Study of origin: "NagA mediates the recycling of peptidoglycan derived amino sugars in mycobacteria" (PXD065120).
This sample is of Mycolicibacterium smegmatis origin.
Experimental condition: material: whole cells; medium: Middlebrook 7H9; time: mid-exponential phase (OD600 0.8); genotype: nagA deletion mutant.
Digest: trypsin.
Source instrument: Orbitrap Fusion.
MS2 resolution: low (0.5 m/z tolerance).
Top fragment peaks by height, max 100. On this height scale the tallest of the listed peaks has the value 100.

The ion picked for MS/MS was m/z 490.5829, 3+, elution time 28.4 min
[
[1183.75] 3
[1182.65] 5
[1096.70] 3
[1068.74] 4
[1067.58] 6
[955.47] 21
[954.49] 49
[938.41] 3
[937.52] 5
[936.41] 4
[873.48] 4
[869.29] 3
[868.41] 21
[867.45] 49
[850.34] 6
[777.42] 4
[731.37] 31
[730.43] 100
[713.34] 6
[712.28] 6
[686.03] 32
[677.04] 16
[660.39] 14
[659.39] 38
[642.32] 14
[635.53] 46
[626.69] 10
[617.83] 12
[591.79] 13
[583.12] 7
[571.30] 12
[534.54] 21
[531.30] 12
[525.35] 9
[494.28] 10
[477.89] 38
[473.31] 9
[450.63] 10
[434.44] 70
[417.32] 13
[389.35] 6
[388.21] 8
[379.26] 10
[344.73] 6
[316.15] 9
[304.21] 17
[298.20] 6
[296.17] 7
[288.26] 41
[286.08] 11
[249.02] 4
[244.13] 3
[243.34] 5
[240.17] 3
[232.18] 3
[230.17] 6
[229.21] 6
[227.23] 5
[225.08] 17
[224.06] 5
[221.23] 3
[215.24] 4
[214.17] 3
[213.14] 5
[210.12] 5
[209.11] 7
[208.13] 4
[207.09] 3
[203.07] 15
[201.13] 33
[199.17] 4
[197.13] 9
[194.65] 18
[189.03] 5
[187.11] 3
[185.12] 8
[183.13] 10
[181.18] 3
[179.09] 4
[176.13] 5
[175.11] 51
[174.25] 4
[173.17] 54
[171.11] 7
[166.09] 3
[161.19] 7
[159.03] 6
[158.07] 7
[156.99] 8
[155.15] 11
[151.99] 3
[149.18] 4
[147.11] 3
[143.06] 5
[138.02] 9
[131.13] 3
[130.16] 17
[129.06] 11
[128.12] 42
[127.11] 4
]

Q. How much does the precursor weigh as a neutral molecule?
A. With 1.00728 as the proton mass, (m/z − 1.00728) × 3 = 1468.727 Da.

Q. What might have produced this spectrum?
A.
#1 VTSDLSHAQNELR: near certain, 99%

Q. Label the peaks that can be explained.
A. 173.17 (a2), 175.11 (y1), 183.13 (b2-H2O), 201.13 (b2), 209.11 (y3++), 288.26 (y2), 417.32 (y3), 434.44 (y7++), 477.89 (y8++), 525.35 (y9-H2O++), 531.30 (y4), 534.54 (y9++), 591.79 (y10++ or b11++), 635.53 (y11++), 642.32 (y5-NH3), 659.39 (y5), 660.39 (y5 isotope), 677.04 (y12-H2O++), 686.03 (y12++), 713.34 (y6-NH3), 730.43 (y6), 731.37 (y6 isotope), 867.45 (y7), 868.41 (y7 isotope), 937.52 (y8-NH3), 938.41 (y8-NH3 isotope), 954.49 (y8), 955.47 (y8 isotope), 1067.58 (y9), 1068.74 (y9 isotope)

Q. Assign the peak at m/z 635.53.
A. m/z: 635.53 | Ion: y11++ | Description: the last 11 residues (SDLSHAQNELR), charge 2+

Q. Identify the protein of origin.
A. Peptide chain release factor 2 (prfB, A0QU58), residues 54 to 66.

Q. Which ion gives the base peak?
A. The peak at m/z 730.43 belongs to y6, i.e. the last 6 residues (AQNELR), charge 1+.

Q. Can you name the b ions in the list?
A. b2.